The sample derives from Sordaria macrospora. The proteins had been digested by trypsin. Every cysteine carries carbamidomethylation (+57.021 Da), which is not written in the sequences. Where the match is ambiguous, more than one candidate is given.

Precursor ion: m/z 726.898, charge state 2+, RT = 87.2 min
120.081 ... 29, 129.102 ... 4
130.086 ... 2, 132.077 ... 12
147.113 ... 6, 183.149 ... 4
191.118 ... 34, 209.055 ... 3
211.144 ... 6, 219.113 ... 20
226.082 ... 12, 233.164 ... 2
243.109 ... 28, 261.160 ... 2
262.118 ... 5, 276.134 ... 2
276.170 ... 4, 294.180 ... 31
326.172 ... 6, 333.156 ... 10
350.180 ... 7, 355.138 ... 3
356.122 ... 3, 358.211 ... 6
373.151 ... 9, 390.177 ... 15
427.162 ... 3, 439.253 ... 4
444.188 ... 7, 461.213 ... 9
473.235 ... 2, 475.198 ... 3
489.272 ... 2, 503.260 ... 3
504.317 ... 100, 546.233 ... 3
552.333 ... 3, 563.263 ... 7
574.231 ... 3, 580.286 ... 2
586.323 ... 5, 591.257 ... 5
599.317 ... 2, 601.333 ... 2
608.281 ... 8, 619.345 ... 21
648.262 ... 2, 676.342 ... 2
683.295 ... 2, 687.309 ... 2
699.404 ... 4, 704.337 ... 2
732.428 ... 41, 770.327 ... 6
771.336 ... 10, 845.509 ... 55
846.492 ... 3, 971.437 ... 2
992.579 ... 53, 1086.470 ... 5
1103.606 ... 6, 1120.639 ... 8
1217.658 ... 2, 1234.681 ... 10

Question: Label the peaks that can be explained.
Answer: {"147.113": "y1 +K", "294.180": "y2 +F", "504.317": "y4 +PI", "619.345": "y5 +D", "732.428": "y6 +L", "845.509": "y7 +I", "992.579": "y8 +F", "1120.639": "y9 +Q", "1234.681": "y10 +N", "219.113": "b2 +AF", "333.156": "b3 +N", "461.213": "b4 +Q", "608.281": "b5 +F", "129.102": "y1-H2O", "130.086": "y1-NH3", "276.170": "y2-H2O", "601.333": "y5-H2O", "1103.606": "y9-NH3", "1217.658": "y10-NH3", "444.188": "b4-NH3", "591.257": "b5-NH3", "704.337": "b6-NH3", "191.118": "a2", "580.286": "a5", "183.149": "internal-PI-CO", "211.144": "internal-PI", "233.164": "internal-FI-CO", "243.109": "internal-NQ", "261.160": "internal-FI", "262.118": "internal-FN", "276.134": "internal-QF", "326.172": "internal-LDP", "358.211": "internal-PIF", "390.177": "internal-FNQ", "439.253": "internal-ILDP", "473.235": "internal-DPIF", "489.272": "internal-FILD", "503.260": "internal-NQFI", "120.081": "immonium F"}

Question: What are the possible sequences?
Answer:
- AFNQFILDPIFK: confident, 99%